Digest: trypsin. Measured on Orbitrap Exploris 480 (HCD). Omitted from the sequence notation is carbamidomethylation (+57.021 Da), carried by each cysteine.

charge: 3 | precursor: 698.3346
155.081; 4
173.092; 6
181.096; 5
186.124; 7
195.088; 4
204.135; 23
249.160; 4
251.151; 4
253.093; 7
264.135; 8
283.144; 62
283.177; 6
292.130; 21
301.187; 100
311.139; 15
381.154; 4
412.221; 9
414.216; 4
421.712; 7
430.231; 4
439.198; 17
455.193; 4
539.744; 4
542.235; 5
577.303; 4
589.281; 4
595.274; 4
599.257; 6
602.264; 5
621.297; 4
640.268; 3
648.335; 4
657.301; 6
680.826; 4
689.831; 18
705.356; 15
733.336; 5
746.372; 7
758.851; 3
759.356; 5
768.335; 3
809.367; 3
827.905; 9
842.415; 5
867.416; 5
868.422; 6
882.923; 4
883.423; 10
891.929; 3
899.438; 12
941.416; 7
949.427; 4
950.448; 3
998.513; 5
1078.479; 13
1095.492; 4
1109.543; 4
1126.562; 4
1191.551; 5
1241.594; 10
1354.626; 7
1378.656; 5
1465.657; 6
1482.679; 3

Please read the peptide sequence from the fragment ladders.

For precursor m/z 698.3346 and charge 3+: neutral mass 2091.982 Da.

y ladder from the C-terminus, baseline water + proton = 19.018:
y2 204.135: +185.117 = maybe G + K; order not shown
y3 301.187: +97.052 = P
y4 430.231: +129.044 = E
y5 577.303: +147.072 = F
y6 648.335: +71.032 = A
y7 705.356: +57.021 = G
y8 842.415: +137.059 = H
y9 899.438: +57.023 = G
y10 998.513: +99.075 = V
y11 1126.562: +128.049 = Q
y12 1241.594: +115.032 = D
y13 1378.656: +137.062 = H
Delta mass, final y ion to intact peptide (MH+): 714.33 = an unresolved gap

b ladder as read from the N-terminus, with a proton (1.007) as the base:
b2 311.139: +310.132 = maybe F + Y; order not shown
b3 439.198: +128.059 = Q
b4 602.264: +163.066 = Y
b? 1095.492: +493.228 = an unresolved gap

Joining the ladders at b 602.264 and y 1378.656: 113.08 = L/I

So far the sequence reads {310.132}QYLHDQVGHGAFEP{185.117}, with masses in place of the unread parts. Any L could be I.

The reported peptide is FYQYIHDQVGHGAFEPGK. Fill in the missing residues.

Gap 310.132 -> FY (310.132)
Gap 185.117 -> GK (185.116)
The peptide's calculated mass is 2091.980 Da.

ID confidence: secure, 99%
Ion assignments: internal PG 155.081; y(2)-H2O 186.124; internal GH 195.088; y(2) 204.135; internal IH 251.151; internal HD 253.093; internal YQ-CO 264.135; a(2) 283.144; y(3)-H2O 283.177; internal YQ 292.130; y(3) 301.187; b(2) 311.139; internal HDQ 381.154; y(4)-H2O 412.221; internal YIH 414.216; y(8)++ 421.712; y(4) 430.231; b(3) 439.198; internal YQY 455.193; y(5) 577.303; b(4) 602.264; y(12)++ 621.297; y(6) 648.335; y(13)-H2O++ 680.826; y(13)++ 689.831; y(7) 705.356; y(14)++ 746.372; b(13)++ 758.851; b(13)++ isotope 759.356; y(15)++ 827.905; y(8) 842.415; y(16)-H2O++ 882.923; y(16)-NH3++ 883.423; y(16)++ 891.929; y(9) 899.438; b(7)-H2O 949.427; y(10) 998.513; b(8) 1095.492; y(11)-NH3 1109.543; y(11) 1126.562; y(12) 1241.594; y(13) 1378.656